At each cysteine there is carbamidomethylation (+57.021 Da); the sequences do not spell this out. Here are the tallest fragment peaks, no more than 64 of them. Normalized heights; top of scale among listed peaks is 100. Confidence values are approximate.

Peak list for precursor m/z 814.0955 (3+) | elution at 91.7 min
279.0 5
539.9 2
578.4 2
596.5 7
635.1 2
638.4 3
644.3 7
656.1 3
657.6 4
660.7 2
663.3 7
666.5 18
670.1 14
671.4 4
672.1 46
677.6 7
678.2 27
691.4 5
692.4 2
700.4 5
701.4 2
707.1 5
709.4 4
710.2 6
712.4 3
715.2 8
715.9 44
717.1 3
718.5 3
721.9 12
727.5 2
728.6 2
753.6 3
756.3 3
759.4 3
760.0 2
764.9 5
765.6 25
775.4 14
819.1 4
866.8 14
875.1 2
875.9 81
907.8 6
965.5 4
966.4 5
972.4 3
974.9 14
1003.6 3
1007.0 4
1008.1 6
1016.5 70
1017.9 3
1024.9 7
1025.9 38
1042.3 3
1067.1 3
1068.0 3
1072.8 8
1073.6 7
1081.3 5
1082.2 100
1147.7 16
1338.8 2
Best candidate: MSKHVERPIIFPISNPTTLME, 0.99
Molecular formula: C109H178N28O31S2
Calculated monoisotopic mass: 2439.2654 Da
Explained intensity: 34%
Bond coverage: 9 of 20
From protein: NAD-dependent malic enzyme (mae2, P40375)
Taxon: Schizosaccharomyces pombe
Precursor neutral mass: 2439.265 Da
Stretches of unproven order: M1-E6, R7-P8, S14-N15, P16-T17, T18-L19, M20-E21
Explained peaks: 279.0 is y2, 691.4 is y6, 712.4 is b6, 965.5 is b8, 596.5 is b10^2, 1338.8 is b11, 670.1 is b11^2, 718.5 is b12^2, 775.4 is b13^2, 875.9 is b15^2, 974.9 is b17^2, 1072.8 is b19-18^2, 866.8 is b15-18^2 or b15-17^2, 1016.5 is b18-18^2 or b18-17^2, 692.4 is y6+i

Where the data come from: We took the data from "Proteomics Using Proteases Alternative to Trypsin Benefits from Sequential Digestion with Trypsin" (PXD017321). Sample species: Schizosaccharomyces pombe OY26. The sample: strain: oy26; material: whole cell lysate; extract: in-gel digest with GluC. Peptides were generated by digestion with Glu-C. Fragmentation was carried out by CID, with LTQ Orbitrap Elite as the instrument. Fragments were measured at unit resolution, so match them within 0.5 m/z.